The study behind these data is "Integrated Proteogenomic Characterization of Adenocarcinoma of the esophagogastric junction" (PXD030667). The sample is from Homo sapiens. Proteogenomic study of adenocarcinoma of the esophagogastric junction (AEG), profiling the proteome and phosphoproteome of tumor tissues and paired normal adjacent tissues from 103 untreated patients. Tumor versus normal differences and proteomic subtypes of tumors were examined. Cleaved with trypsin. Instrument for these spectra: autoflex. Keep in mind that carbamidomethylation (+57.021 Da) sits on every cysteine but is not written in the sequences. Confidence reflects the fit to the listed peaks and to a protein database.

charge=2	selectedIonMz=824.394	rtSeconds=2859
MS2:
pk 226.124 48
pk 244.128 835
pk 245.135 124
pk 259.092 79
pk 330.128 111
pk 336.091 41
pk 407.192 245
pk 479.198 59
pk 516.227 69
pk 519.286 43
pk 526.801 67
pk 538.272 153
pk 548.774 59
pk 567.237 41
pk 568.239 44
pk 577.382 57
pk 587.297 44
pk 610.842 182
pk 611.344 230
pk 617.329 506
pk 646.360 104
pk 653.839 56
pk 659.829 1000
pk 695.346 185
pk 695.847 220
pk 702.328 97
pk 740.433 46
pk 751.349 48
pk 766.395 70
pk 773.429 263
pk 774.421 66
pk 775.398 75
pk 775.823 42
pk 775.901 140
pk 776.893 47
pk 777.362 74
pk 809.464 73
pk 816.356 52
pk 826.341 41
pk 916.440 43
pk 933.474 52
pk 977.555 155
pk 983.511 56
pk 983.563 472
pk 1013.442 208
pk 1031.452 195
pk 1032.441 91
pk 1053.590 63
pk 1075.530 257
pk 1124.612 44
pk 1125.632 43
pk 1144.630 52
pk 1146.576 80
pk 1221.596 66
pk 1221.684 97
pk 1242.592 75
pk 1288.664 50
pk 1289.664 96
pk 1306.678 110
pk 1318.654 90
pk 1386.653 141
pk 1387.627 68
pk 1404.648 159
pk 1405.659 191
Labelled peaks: y2 at 244.128, b2 at 259.092, b3 at 330.128, int(PAS(+79.97)) at 336.091, y3 at 407.192, b9^2 at 516.227, y9-H3PO4^2 at 526.801, b6-H3PO4 at 567.237, int(PLRPL) at 577.382, y11-H3PO4^2 at 610.842, y11-H3PO4^2+i at 611.344, y5 at 617.329, y12-H3PO4^2 at 646.360, b12-H3PO4^2 at 653.839, y11^2 at 659.829, y12^2 at 695.346, y12^2+i at 695.847, int(PAS(+79.97)PLR) at 702.328, b13^2 at 751.349, y6 at 773.429, precursor-H3PO4^2 at 775.398, precursor-H3PO4^2+i at 775.901, b9-H3PO4 at 933.474, y8 at 983.563, b9-H2O at 1013.442, b9 at 1031.452, y10 at 1221.596, b12-H3PO4 at 1306.678, y11 at 1318.654, b12-H2O at 1386.653, b12-NH3 at 1387.627, b12 at 1404.648, b12+i at 1405.659
Proposed sequence: EEAPAS(+79.97)PLRPLYPQ, probability 0.99
Elemental formula: C71H111N18O25P
Monoisotopic mass: 1646.7705 Da
Explained intensity: 74%
Bond coverage: 9 of 13
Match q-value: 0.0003
Cleavage: one end was not made by the enzyme
Order not shown by the fragments: A5-S6, P7-L8, P10-L11